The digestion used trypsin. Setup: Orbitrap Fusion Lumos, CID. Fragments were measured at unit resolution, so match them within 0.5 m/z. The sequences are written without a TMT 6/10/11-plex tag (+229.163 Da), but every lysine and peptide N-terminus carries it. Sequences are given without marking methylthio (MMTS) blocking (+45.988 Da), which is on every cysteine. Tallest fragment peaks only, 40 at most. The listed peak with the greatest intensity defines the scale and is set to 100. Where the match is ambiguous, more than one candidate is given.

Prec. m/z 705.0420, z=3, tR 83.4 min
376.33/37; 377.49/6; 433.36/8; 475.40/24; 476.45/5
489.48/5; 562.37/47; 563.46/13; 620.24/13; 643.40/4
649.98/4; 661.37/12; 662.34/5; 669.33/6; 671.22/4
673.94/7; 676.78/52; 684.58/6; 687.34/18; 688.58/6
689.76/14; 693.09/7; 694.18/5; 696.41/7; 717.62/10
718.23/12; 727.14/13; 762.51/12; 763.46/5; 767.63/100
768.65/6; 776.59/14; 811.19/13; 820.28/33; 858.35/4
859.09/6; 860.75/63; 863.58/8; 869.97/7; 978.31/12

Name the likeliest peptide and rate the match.
DAGQCIDPYITVSVK, probability 99%

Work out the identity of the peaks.
376.33 y1 +K; 475.40 y2 +V; 562.37 y3 +S; 661.37 y4 +V; 762.51 y5 +T; 978.31 b7; 620.24 b9++ +PY; 676.78 b10++ +I; 727.14 b11++ +T; 776.59 b12++ +V; 820.28 b13++ +S; 643.40 y4-H2O; 767.63 b12-H2O++; 811.19 b13-H2O++; 860.75 b14-H2O++; 377.49 y1 iso1; 476.45 y2 iso1; 563.46 y3 iso1; 662.34 y4 iso1; 763.46 y5 iso1

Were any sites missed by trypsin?
Zero.

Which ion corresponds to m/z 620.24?
Ion b9++ is the peak at m/z 620.24: the first 9 residues (DAGQCIDPY), charge 2+.

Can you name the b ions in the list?
b7, b9, b10, b11, b12 and b13.

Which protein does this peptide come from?
Axin interactor, dorsalization-associated protein (AIDA, Q96BJ3), residues 180 to 194.